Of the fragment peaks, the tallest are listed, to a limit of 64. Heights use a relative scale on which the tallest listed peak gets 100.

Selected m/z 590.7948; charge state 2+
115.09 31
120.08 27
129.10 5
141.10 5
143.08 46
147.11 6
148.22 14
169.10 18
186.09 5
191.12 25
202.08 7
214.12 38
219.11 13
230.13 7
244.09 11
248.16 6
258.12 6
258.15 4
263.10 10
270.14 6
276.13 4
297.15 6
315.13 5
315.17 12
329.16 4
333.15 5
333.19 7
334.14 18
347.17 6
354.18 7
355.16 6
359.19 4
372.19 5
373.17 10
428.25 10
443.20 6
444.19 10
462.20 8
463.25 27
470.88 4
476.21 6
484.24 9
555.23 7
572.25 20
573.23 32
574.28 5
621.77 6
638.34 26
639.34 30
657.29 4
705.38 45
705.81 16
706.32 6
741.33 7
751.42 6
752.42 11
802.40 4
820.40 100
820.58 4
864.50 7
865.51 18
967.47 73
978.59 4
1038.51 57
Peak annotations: 147.11: y1, 248.16: y2, 463.25: y4, 705.38: y6, 820.40: y7, 967.47: y8, 484.24: y8++, 1038.51: y9, 143.08: b2, 214.12: b3, 476.21: b5, 129.10: y1-H2O, 359.19: y3-NH3, 574.28: y5-H2O, 115.09: a2, 191.12: AF-CO internal, 219.11: AF internal, 263.10: FD internal, 334.14: AFD internal, 120.08: F immonium
Proposed sequence: AAAFDIESQTK
Reliability: 0.99
Alternatives: -
Mods: none
Formula: C51H81N13O19
Error: -1.8 ppm
Share of listed intensity explained: 57%
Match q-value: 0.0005
Measured neutral mass: 1179.575 Da

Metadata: The study's record names Yarrowia lipolytica and Rhodotorula toruloides. The sample: strain: IFO0880; material: cells; method: label-free data-dependent acquisition, Orbitrap Fusion Lumos. The digestion used trypsin. The spectra were recorded with HCD fragmentation.